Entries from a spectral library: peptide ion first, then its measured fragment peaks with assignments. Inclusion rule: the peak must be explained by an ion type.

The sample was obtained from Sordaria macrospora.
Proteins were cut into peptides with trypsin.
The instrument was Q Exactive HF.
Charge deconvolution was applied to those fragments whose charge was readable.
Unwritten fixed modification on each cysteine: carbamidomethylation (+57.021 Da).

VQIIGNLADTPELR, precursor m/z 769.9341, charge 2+
[172.0719,1] int(GN)
[175.1190,8] y1
[199.1804,15] int(II-CO)
[200.1391,5] a2
[211.1073,15] b2-NH3
[214.1550,4] int(QI-CO)
[227.1759,13] int(II)
[228.1343,100] b2
[242.1499,4] int(QI)
[243.1350,1] int(EL)
[285.1552,6] int(IGN)
[288.2033,10] y2
[341.2181,42] b3
[355.2337,2] int(QII)
[398.2387,4] int(IIGN)
[426.3058,2] a4
[454.2993,4] b4
[497.2714,1] y4-NH3
[511.3207,1] b5
[514.2991,14] y4
[608.3408,5] b6-NH3
[615.3466,37] y5
[625.3635,1] b6
[647.8521,1] y12-NH3^2+
[711.3877,1] y13-H2O^2+
[730.3707,13] y6
[738.4470,3] b7
[801.4099,31] y7
[914.4910,14] y8
[1028.5374,17] y9
[1068.5314,4] y10-NH3
[1085.5597,83] y10
[1198.6431,59] y11
Confidence: 0.99

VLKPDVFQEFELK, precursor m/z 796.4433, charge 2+
[120.0812,10] immonium F
[129.1024,92] y1-H2O
[130.0865,4] y1-NH3
[147.1129,7] y1
[185.1648,16] a2
[213.1604,9] b2
[242.1857,10] y2-H2O
[260.1954,7] y2
[312.1539,5] int(PDV)
[341.1826,1] int(KPD)
[341.2538,2] b3
[536.3062,5] y4
[587.2791,2] int(PDVFQ)
[665.3527,3] y5
[746.8980,1] y12^2+
[776.3774,1] y6-NH3
[793.4059,4] y6
[940.4833,8] y7
[1039.5485,9] y8
[1154.5679,4] y9
[1233.6061,5] y10-H2O
[1234.5920,2] y10-NH3
[1251.6261,100] y10
[1332.6659,1] b11
[1361.6951,6] y11-H2O
[1379.7173,38] y11
Confidence: 0.99

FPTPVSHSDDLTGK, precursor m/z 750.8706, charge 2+
[110.0719,4] immonium H
[120.0808,11] immonium F
[129.1023,12] y1-H2O
[130.0863,5] y1-NH3
[147.1127,7] y1
[169.1336,5] int(PV-CO)
[171.1130,6] int(PT-CO)
[181.0963,1] int(PT-H2O)
[186.1237,2] y2-H2O
[187.1083,1] y2-NH3
[197.1286,4] int(PV)
[199.1075,7] int(PT)
[204.1345,16] y2
[215.1402,1] int(LT)
[217.1341,16] a2
[245.1286,19] b2
[328.1639,2] b3-H2O
[346.1770,15] b3
[418.2650,7] y4
[480.2236,6] y9^2+
[529.7599,2] y10^2+
[533.2969,3] y5
[542.2400,2] b10^2+
[569.2808,4] y11-H2O^2+
[623.2783,2] int(PVSHSD)
[640.3014,1] b12-H2O^2+
[668.3369,1] y13-H2O^2+
[668.8259,1] y13-NH3^2+
[717.3441,1] y7-H2O
[735.3489,8] y7
[872.4078,10] y8
[941.4333,1] y9-H2O
[959.4401,20] y9
[968.4365,2] b9
[1058.5050,4] y10
[1083.4817,5] b10
[1137.5485,3] y11-H2O
[1155.5638,100] y11
[1196.5449,3] b11
[1238.6075,17] y12-H2O
[1256.6168,17] y12
[1297.5909,1] b12
[1353.6621,8] y13
[1354.6276,1] b13
[1500.7267,78] precursor
Confidence: 0.99

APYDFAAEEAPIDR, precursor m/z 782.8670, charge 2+
[120.0810,8] immonium F
[136.0756,27] immonium Y
[141.1021,32] a2
[158.0924,1] y1-NH3
[169.0971,39] b2
[175.1193,33] y1
[201.0872,3] int(AE)
[219.1134,2] int(FA)
[233.1286,18] int(PY-CO)
[261.1235,8] int(PY)
[263.1027,2] int(DF)
[273.1188,2] y2-NH3
[279.0976,6] int(YD)
[290.1458,5] y2
[326.1698,2] int(PID)
[332.1589,8] b3
[334.1397,7] int(DFA)
[376.1505,62] int(PYD)
[405.1768,3] int(DFAA)
[426.1688,2] int(YDF)
[447.1869,39] b4
[483.2553,8] y4-NH3
[500.2838,37] y4
[523.2186,16] int(PYDF)
[566.2619,26] a5
[571.3206,37] y5
[576.2450,2] b5-H2O
[594.2541,25] b5
[637.2980,10] a6
[647.2799,2] b6-H2O
[665.2933,14] b6
[682.3499,1] y6-H2O
[700.3633,36] y6
[736.3367,3] b7
[773.8630,3] precursor-H2O^2+
[829.4048,50] y7
[865.3784,6] b8
[882.4317,2] y8-H2O
[900.4419,100] y8
[971.4795,94] y9
[994.4111,5] b9
[1118.5455,57] y10
[1233.5765,68] y11
[1396.6394,52] y12
[1493.6926,23] y13
Confidence: 0.99